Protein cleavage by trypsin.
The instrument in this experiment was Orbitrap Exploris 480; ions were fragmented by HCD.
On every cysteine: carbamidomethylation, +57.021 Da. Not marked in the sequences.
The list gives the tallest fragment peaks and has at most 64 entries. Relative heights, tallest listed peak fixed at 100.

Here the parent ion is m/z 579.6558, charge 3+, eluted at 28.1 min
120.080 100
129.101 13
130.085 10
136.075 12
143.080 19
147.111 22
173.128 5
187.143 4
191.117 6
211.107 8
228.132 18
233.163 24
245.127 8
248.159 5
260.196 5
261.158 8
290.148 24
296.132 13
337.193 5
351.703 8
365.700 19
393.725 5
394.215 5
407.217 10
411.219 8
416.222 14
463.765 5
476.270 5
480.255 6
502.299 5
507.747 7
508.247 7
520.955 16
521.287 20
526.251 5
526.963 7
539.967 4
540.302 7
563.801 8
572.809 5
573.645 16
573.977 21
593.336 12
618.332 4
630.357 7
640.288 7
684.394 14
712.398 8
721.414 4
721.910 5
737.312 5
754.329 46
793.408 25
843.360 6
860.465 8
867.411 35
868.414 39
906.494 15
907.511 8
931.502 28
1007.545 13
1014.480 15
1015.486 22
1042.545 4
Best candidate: TGHALLHTLYQQNLK
Probability: 99%
Modifications: none
Monoisotopic mass: 1735.9370 Da
Mass error: +5.0 ppm
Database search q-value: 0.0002
Neutral mass: 1735.946 Da
Order not shown by the fragments: T1-G2, A4-L5, Q12-N13
Fragment ions: 793.408 (y6) | 147.111 (y1) | 573.977 (precursor-NH3^3) | 365.700 (b7^2) | 573.645 (precursor-H2O^3) | 906.494 (y7) | 416.222 (b8^2) | 296.132 (b3) | 129.101 (y1-H2O) | 1007.545 (y8) | 136.075 (imm. Y) | 593.336 (b6) | 407.217 (b8-H2O^2) | 130.085 (y1-NH3) | 712.398 (b7-H2O) | 563.801 (y9-H2O^2) | 630.357 (y5) | 526.963 (y13^3) | 480.255 (b5) | 721.910 (y12^2 13C) | 502.299 (y4) | 260.196 (y2) | 463.765 (b9-H2O^2) | 572.809 (y9^2) | 618.332 (b11^2) | 721.414 (y12^2)
Further peaks fit a co-eluting peptide: AAFLNNDYTK, charge 2, m/z 578.79; its peaks: 143.080 (b2) | 248.159 (y2) | 290.148 (b3) | 411.219 (y3) | 526.251 (y4) | 640.288 (y5) | 754.329 (y6) | 867.411 (y7) | 1014.480 (y8)